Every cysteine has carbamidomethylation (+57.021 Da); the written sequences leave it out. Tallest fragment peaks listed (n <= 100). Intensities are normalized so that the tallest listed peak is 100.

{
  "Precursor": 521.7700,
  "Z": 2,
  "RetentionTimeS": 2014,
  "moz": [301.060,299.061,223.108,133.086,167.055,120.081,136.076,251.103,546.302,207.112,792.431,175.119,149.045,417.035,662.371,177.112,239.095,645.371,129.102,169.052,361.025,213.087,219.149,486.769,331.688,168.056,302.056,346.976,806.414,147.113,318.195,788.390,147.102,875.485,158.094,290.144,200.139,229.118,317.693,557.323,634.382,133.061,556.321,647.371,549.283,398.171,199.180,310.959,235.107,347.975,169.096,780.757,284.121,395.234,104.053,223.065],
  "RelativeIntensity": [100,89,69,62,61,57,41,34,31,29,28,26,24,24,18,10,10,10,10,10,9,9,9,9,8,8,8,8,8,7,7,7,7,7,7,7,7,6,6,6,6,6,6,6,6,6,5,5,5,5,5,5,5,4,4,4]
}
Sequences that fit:
1. SYFVGSINR | 98%
Mods: none
Calculated mass: 1041.5243 Da
Explained intensity: 32%
Bonds covered: 4 of 8
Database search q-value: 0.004
Protein: Beta-ureidopropionase (OJ1753_E03.112, B9FX93)
Organism: Oryza sativa
Observed mass: 1041.525 Da
Cleavage: one end was not made by the enzyme
Stretches of unproven order: S1-Y2, G5-N8
Assignments: 223.108 a2 | 120.081 imm. F | 136.076 imm. Y | 251.103 b2 | 546.302 y5 | 792.431 y7 | 175.119 y1 | 645.371 y6 | 158.094 y1-NH3 | 398.171 b3

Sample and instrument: The sample derives from Oryza sativa. The enzyme used for digestion was trypsin. Instrument for these spectra: Q Exactive.